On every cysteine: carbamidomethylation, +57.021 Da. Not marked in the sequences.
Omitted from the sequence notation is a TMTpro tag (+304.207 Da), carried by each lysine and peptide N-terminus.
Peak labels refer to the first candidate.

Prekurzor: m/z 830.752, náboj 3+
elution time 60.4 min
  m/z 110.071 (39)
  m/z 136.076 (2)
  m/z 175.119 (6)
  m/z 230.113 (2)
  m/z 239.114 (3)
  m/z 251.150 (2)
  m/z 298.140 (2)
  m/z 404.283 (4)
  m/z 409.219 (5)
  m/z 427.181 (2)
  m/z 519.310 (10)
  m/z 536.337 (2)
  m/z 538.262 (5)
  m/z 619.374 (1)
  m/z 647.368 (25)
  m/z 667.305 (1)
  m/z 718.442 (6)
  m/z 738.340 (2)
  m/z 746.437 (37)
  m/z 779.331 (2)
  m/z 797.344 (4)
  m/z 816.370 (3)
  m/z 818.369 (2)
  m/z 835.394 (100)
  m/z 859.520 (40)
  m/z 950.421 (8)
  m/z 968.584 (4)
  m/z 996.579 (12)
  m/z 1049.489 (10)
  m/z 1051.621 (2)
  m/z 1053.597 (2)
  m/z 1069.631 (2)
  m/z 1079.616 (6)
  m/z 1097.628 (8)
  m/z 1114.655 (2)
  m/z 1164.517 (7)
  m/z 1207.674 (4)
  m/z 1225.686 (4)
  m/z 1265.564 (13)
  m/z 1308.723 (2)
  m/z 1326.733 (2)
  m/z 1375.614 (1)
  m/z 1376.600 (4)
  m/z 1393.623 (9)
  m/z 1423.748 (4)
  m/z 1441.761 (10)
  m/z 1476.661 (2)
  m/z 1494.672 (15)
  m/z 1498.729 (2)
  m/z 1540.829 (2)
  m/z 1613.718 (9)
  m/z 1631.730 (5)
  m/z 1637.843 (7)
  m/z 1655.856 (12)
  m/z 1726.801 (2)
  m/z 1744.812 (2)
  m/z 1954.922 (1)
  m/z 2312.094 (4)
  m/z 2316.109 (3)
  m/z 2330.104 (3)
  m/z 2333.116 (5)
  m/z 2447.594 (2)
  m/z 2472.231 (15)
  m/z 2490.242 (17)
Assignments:
110.071 immonium H
136.076 immonium Y
175.119 y1
230.113 TQ internal
239.114 HT internal
251.150 LH internal
298.140 PAE internal
404.283 b1
409.219 y3
427.181 DVDP internal
519.310 b2
538.262 y4
619.374 a3
647.368 b3
667.305 y5
718.442 a4
738.340 y6
746.437 b4
816.370 y14 2+
818.369 y7-NH3
835.394 y7
859.520 b5
950.421 y8
968.584 a6
996.579 b6
1049.489 y9
1069.631 a7
1079.616 b7-H2O
1097.628 b7
1164.517 y10
1207.674 b8-H2O
1225.686 b8
1265.564 y11
1308.723 b9-H2O
1326.733 b9
1375.614 y12-H2O
1376.600 y12-NH3
1393.623 y12
1423.748 b10-H2O
1441.761 b10
1476.661 y13-H2O
1494.672 y13
1540.829 b11
1613.718 y14-H2O
1631.730 y14
1637.843 b12-H2O
1655.856 b12
1726.801 y15-H2O
1744.812 y15
1954.922 y17-NH3
2490.242 precursor
Proposed sequence: VDQVLHTQTDVDPAEEYAR (99%)
Mods: only the fixed ones | Chemical formula: C101[13C]7H169N27[15N]2O38 | Calculated monoisotopic mass: 2489.2359 Da | Matched intensity: 91% | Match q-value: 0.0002 | From protein: Thimet oligopeptidase (Thop1, P24155) | Protein positions: 560-578 | Species: Rattus norvegicus | Neutral mass: 2489.234 Da

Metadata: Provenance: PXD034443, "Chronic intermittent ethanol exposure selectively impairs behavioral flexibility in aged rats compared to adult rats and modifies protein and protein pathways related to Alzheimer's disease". Sample from Rattus norvegicus. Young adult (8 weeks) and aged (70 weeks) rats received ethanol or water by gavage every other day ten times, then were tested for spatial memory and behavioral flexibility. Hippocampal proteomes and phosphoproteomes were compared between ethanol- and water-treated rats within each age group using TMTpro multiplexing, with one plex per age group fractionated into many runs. The sample: material: hippocampus; time: aged (70 weeks old at start); tmt mix: ethanol gavage and water gavage rats; fraction: 14. Proteolytic enzyme: trypsin. The instrument in this experiment was Q Exactive HF.